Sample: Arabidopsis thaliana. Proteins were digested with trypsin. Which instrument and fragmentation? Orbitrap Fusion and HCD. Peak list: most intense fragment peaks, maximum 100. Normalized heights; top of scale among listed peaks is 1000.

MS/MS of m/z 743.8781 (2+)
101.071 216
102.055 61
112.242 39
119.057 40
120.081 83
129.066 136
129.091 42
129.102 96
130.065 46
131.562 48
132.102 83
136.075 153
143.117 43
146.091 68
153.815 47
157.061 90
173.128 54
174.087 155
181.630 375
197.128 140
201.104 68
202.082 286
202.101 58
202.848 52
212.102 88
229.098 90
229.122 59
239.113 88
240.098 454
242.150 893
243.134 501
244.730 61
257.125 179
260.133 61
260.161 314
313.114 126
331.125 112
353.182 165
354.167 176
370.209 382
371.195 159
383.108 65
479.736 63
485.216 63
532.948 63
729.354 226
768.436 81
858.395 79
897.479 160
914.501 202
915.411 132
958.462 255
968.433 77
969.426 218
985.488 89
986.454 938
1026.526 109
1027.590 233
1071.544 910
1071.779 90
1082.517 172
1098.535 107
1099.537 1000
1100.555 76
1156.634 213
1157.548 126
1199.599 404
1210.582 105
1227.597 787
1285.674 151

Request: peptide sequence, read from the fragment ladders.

The precursor ion (m/z 743.8781, charge 2+) has a neutral mass of 1485.742 Da.

y ions, from the C-terminus, starting at water plus a proton (19.018):
y1 132.102: +113.084 = L/I
y2 260.161: +128.059 = Q
y(n) 914.501: +654.340 = a gap, not read here
y(n) 1027.590: +113.089 = L/I
y(n) 1156.634: +129.044 = E
y(n) 1285.674: +129.040 = E
Step from the final y ion to the whole peptide (MH+): 201.07 = possibly N + S (order not shown)

b series, reading in from the N-terminus, initial value a proton (1.007):
b2 202.082: +201.075 = possibly N + S (order not shown)
b3 331.125: +129.043 = E
b(n) 729.354: +398.229 = a gap, not read here
b(n) 858.395: +129.041 = E
b(n) 915.411: +57.016 = G
b(n) 986.454: +71.043 = A
b(n) 1099.537: +113.083 = L/I
b(n) 1227.597: +128.060 = Q
Last b -> MH+ - H2O (whole peptide): 241.14 = possibly L/I + Q (order not shown)

The complement of y 914.501 lies 156.10 from b 729.354: R

Reading, N- to C-terminus: [201.075 Da]EELREGALQQL (unresolved stretches are given as masses). L is written for L/I.

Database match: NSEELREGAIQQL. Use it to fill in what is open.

NS accounts for the 201.075 gap (calc. 201.075).
Its calculated mass is 1485.742 Da, and the precursor gives 1485.742.

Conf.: 99%
Fragment matches: imm(Q) = 101.07; imm(E) = 102.06; internal GA = 129.07; y1 = 132.10; a2 = 174.09; b2 = 202.08; y2-H2O = 242.15; y2-NH3 = 243.13; internal QQ = 257.13; y2 = 260.16; b3-H2O = 313.11; b3 = 331.13; y3-H2O = 370.21; y3-NH3 = 371.20; b9-NH3^2 = 485.22; b6 = 729.35; b7 = 858.40; y8-NH3 = 897.48; y8 = 914.50; b8 = 915.41; a9 = 958.46; b9-NH3 = 969.43; b9 = 986.45; y9 = 1027.59; a10 = 1071.54; b10-NH3 = 1082.52; b10 = 1099.54; y10 = 1156.63; a11 = 1199.60; b11 = 1227.60; y11 = 1285.67